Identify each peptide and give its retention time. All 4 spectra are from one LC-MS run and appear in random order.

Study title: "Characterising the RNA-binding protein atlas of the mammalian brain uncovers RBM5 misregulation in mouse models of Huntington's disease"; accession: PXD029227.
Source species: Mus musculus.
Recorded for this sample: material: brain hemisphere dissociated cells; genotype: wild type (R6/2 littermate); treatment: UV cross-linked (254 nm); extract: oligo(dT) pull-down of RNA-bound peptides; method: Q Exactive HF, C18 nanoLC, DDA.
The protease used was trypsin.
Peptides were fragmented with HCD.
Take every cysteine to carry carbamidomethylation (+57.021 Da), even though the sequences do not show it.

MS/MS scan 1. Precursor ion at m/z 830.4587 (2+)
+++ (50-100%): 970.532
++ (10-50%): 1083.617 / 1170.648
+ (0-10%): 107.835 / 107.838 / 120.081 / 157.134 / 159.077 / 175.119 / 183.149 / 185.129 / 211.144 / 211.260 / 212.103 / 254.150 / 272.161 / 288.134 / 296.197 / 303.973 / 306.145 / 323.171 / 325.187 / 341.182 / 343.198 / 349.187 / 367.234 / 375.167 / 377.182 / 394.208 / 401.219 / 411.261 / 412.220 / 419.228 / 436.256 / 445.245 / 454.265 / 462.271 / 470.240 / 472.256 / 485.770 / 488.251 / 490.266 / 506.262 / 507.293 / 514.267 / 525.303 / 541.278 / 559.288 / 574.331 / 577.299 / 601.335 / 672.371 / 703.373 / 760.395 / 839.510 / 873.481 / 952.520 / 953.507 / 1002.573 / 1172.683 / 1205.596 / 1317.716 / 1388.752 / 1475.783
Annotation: 175.119 y1; 574.331 y5; 703.373 y6; 760.395 y7; 873.481 y8; 970.532 y9; 485.770 y9++; 1083.617 y10; 1170.648 y11; 1317.716 y12; 1388.752 y13; 1475.783 y14; 185.129 b2; 272.161 b3; 343.198 b4; 490.266 b5; 577.299 b6; 952.520 y9-H2O; 953.507 y9-NH3; 254.150 b3-H2O; 325.187 b4-H2O; 472.256 b5-H2O; 559.288 b6-H2O; 672.371 b7-H2O; 157.134 a2; 462.271 a5; 159.077 internal AS; 183.149 internal LP-CO; 211.144 internal LP; 288.134 internal SAF-H2O; 306.145 internal SAF; 377.182 internal ASAF; 411.261 internal SLPI; 419.228 internal AFSL; 445.245 internal FSLP; 120.081 imm(F)
Plausible peptides:
1. LASAFSLPIGESLAQR (confidence 99%)
RT: 63.9 min

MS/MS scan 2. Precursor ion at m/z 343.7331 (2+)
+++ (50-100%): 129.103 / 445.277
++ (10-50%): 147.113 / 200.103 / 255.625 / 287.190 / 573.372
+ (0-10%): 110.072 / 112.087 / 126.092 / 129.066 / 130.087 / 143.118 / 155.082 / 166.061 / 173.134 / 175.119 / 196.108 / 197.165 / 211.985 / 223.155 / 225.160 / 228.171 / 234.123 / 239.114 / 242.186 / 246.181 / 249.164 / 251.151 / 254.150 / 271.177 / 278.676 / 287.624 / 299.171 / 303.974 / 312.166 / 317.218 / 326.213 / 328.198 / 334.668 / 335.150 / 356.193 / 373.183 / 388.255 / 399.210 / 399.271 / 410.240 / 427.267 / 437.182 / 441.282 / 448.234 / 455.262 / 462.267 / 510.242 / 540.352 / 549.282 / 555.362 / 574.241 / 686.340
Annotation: 147.113 y1; 246.181 y2; 317.218 y3; 388.255 y4; 445.277 y5; 573.372 y6; 287.190 y6++; 242.186 b2; 441.282 b5; 540.352 b6; 129.103 y1-H2O; 130.087 y1-NH3; 228.171 y2-H2O; 278.676 y6-NH3++; 225.160 b2-NH3; 200.103 internal GAA; 299.171 internal GAAV; 328.198 internal KGAA
Plausible peptides:
1. LKGAAVK (confidence 99%)
RT: 6.2 min

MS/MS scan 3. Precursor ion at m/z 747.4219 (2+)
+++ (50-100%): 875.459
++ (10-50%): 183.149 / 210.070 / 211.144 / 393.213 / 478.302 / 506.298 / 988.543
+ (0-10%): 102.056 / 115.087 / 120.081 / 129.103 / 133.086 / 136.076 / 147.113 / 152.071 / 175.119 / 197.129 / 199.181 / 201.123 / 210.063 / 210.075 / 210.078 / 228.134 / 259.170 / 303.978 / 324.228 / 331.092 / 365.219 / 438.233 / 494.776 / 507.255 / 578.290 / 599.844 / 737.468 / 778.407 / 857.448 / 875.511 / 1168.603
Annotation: 175.119 y1; 507.255 y5; 578.290 y6; 778.407 y8; 875.459 y9; 438.233 y9++; 988.543 y10; 494.776 y10++; 599.844 y12++; 393.213 b4; 506.298 b5; 857.448 y9-H2O; 197.129 a2; 365.219 a4; 478.302 a5; 183.149 internal PL-CO; 201.123 internal SL; 211.144 internal PL; 324.228 internal PLL
Plausible peptides:
1. (pyro)-QLAPLLPSLASSASR (confidence 99%)
RT: 65.6 min

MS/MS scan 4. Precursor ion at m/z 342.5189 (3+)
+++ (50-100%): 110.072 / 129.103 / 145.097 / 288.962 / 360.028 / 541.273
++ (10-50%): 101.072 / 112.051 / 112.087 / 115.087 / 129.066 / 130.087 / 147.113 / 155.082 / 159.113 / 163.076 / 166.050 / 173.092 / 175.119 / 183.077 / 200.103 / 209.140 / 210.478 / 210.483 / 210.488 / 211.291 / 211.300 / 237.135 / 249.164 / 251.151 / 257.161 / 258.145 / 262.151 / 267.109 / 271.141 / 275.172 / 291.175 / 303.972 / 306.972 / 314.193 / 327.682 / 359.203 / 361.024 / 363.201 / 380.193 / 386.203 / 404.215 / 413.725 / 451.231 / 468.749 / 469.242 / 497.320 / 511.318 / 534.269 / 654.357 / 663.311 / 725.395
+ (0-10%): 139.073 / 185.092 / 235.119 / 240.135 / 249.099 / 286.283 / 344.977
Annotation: 147.113 y1; 275.172 y2; 404.215 y3; 541.273 y4; 271.141 y4++; 654.357 y5; 327.682 y5++; 725.395 y6; 363.201 y6++; 413.725 y7++; 200.103 b2; 129.103 y1-H2O; 130.087 y1-NH3; 257.161 y2-H2O; 258.145 y2-NH3; 386.203 y3-H2O; 468.749 y8-H2O++; 469.242 y8-NH3++; 183.077 b2-NH3; 380.193 internal LHE; 451.231 internal ALHE; 101.072 imm(Q); 110.072 imm(H)
Plausible peptides:
1. AQTALHEQK (confidence 99%)
RT: 7.8 min